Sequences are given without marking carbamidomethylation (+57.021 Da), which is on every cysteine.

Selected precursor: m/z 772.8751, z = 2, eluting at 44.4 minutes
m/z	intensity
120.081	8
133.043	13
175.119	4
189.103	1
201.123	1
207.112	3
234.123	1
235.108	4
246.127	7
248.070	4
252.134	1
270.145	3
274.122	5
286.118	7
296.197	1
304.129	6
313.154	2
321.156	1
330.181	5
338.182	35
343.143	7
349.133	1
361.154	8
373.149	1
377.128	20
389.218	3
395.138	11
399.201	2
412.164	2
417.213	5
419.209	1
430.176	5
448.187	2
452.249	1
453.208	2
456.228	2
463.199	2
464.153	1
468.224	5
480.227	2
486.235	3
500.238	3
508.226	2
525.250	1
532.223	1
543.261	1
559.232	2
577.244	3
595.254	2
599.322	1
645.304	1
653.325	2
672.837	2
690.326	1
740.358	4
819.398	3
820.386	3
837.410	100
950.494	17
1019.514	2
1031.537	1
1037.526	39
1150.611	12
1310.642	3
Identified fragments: 120.081 immonium F, 133.043 immonium C(cam), 175.119 y1, 201.123 int(LS), 207.112 a2, 235.108 b2, 246.127 int(CL-CO), 248.070 int(SC), 274.122 int(CL), 321.156 y2-NH3, 338.182 y2, 343.143 int(SCL-H2O), 361.154 int(SCL), 377.128 b3-H2O, 395.138 b3, 419.209 y7²⁺, 448.187 int(SCLS), 453.208 y3, 480.227 a4, 500.238 int(PSSLD), 508.226 b4, 577.244 b5-H2O, 595.254 b5, 653.325 y5, 690.326 b6-H2O, 740.358 y6, 819.398 y7-H2O, 820.386 y7-NH3, 837.410 y7, 950.494 y8, 1019.514 y9-H2O, 1037.526 y9, 1150.611 y10, 1310.642 y11
Leading candidate: FSCLSLPSSLDYR
Match confidence: 99%
Modified residues: only the fixed ones
Theoretical neutral mass: 1543.7341 Da
Mass error: +1.0 ppm
Backbone bonds with an ion: 10 of 12

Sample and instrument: Experimental condition: run type: standard. Fragmentation | HCD. These are synthetic peptides, not a digest.